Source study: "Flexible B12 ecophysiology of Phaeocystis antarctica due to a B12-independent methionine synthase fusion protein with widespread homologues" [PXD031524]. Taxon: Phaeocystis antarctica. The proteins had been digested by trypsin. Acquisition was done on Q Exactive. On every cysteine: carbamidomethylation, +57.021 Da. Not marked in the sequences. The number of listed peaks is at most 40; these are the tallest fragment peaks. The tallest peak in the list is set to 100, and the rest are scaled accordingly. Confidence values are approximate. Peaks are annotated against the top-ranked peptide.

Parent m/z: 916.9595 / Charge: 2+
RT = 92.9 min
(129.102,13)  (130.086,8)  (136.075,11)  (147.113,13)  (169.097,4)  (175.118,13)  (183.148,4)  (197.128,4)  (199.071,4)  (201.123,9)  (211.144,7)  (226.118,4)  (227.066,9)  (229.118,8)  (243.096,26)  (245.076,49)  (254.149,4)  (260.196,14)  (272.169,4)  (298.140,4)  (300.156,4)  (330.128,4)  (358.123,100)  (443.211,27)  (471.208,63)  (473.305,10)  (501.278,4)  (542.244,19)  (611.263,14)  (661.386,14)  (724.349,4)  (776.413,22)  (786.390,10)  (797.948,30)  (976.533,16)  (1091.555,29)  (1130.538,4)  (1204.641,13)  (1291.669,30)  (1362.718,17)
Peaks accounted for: 147.113 y1; 260.196 y2; 473.305 y4; 661.386 y6; 776.413 y7; 976.533 y9; 1091.555 y10; 1204.641 y11; 1291.669 y12; 1362.718 y13; 243.096 b2; 358.123 b3; 471.208 b4; 542.244 b5; 129.102 y1-H2O; 130.086 y1-NH3; 611.263 b6-H2O; 724.349 b7-H2O; 330.128 a3; 443.211 a4; 201.123 int(SL); 227.066 int(ED-H2O); 229.118 int(DL); 245.076 int(ED); 300.156 int(DLA)
Best hit: (ac)-AEDLASLDSIDSTNVLK, 0.99
Modified residues: acetylation on the N-terminus | Explained intensity: 83% | Cleavages seen: 12 of 16 | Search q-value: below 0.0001 | Protein: Myosin motor domain-containing protein (PANT1444_LOCUS8416, A0A7S0HLT6) | Protein positions: 2-18 | Residues whose order the peaks leave open: A1-E2, S9-I10, S12-T13, N14-V15